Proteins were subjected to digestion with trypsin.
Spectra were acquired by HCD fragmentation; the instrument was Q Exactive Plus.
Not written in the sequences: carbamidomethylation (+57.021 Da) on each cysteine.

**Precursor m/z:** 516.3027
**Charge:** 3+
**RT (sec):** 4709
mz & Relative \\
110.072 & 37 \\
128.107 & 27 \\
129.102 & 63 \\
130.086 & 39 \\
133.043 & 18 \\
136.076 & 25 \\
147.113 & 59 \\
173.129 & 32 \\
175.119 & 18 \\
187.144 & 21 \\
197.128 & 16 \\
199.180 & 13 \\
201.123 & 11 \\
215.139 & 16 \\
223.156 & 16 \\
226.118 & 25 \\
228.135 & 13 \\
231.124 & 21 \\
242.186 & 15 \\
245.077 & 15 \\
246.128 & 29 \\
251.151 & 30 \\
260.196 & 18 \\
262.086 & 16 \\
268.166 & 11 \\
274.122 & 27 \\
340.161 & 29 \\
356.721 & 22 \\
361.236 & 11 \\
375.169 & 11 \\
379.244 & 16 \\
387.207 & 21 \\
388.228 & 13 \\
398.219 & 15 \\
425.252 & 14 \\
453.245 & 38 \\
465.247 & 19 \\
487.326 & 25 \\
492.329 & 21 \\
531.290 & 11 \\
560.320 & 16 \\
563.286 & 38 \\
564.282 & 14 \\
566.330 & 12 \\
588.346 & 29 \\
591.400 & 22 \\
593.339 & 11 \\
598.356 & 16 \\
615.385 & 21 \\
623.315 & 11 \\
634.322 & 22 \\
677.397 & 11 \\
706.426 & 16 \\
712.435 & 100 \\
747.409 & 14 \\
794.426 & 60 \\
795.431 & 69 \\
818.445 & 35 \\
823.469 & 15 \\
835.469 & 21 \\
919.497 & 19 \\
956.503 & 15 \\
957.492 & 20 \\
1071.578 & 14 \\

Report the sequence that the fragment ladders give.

Neutral precursor mass: 1545.886 Da, from m/z 516.3027 at charge 3+.

y series, read from the C-terminus, starting from water plus a proton (19.018):
y1 147.113: +128.095 = K
y2 260.196: +113.083 = L/I
y4 487.326: +227.130 = a gap, perhaps A + R, or L/I + N, or Q + V
y5 615.385: +128.059 = Q
y6 712.435: +97.050 = P
y8 956.503: +244.068 = a gap, perhaps D + E
Whole peptide (MH+) minus the last y ion: 590.39 = residues left unassigned

With a proton (1.007) as the starting point, the b ladder from the N-terminus reads:
b2 242.186: +241.179 = a gap, perhaps K + L/I
b3 379.244: +137.058 = H
b4 492.329: +113.085 = L/I
b5 591.400: +99.071 = V
b6 706.426: +115.026 = D
b7 835.469: +129.043 = E

Partial sequence: [gap 241.179]HLVDEPQ[gap 227.130]LK. L stands for leucine or isoleucine, which have the same mass.

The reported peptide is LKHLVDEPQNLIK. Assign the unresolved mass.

LK accounts for the 241.179 gap (calc. 241.179).
NL accounts for the 227.130 gap (calc. 227.127).
Total: 1545.888 Da calculated, 1545.886 Da from the precursor.

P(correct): 0.99
Matched peaks:
mz,ion
712.435,y6
129.102,y1-H2O
147.113,y1
130.086,y1-NH3
453.245,internal PQNL
110.072,Imm-H
818.445,b7-NH3
340.161,internal PQN
487.326,y4
356.721,y6(2+)
591.400,b5
835.469,b7
615.385,y5
492.329,b4
187.144,y3(2+)
465.247,internal HLVD
260.196,y2
379.244,b3
706.426,b6
598.356,y5-NH3
242.186,b2
956.503,y8
823.469,y7-H2O
566.330,internal PQNLI
361.236,b3-H2O